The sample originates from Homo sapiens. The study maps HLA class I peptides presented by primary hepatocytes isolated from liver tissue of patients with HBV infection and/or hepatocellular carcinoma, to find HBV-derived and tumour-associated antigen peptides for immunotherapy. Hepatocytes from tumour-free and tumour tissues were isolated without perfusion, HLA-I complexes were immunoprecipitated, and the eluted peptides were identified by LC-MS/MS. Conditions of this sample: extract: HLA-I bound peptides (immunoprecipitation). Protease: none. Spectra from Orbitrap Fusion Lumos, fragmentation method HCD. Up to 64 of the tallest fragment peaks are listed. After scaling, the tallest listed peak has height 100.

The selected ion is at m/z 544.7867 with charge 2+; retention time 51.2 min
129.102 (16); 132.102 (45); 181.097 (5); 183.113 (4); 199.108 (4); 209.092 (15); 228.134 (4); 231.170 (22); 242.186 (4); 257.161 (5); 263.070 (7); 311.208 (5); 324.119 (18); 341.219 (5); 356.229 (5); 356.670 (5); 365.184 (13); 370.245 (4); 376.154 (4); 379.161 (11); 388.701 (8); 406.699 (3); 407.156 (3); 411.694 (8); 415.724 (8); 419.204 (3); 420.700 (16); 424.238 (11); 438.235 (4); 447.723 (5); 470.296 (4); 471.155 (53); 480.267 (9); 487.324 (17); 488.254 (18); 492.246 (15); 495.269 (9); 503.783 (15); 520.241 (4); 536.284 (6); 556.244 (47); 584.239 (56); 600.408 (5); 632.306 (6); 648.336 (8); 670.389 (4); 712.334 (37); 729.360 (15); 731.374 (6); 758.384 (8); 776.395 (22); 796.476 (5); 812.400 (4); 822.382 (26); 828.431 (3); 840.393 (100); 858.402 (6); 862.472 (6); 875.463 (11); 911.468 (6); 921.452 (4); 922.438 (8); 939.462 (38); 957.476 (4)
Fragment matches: 132.102 [y1] | 231.170 [y2] | 487.324 [y4] | 600.408 [y5] | 862.472 [y7] | 480.267 [y8^2] | 858.402 [b7] | 957.476 [b8] | 341.219 [y3-H2O] | 470.296 [y4-NH3] | 209.092 [b2-H2O] | 324.119 [b3-H2O] | 471.155 [b4-H2O] | 584.239 [b5-H2O] | 712.334 [b6-H2O] | 356.670 [b6-H2O^2] | 840.393 [b7-H2O] | 420.700 [b7-H2O^2] | 939.462 [b8-H2O] | 199.108 [a2] | 228.134 [int(QV)] | 242.186 [int(IK)] | 257.161 [int(KQ)] | 263.070 [int(DM[+15.9949])] | 356.229 [int(KQV)] | 370.245 [int(IKQ)] | 376.154 [int(DM[+15.9949]I)] | 729.360 [int(PDM[+15.9949]IKQ)]
Match: EPDM[+15.9949]IKQVL
Chance of being right: 0.99
Lower-ranked matches: none close
Modified residues: oxidation on M4
Molecular formula: C47H81N11O16S
Error: +0.5 ppm
Backbone bonds with an ion: 6 of 8
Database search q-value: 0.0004
Organism: Homo sapiens
Neutral mass: 1087.559 Da
Order not fixed by the main ion series: D3-M4, K6-Q7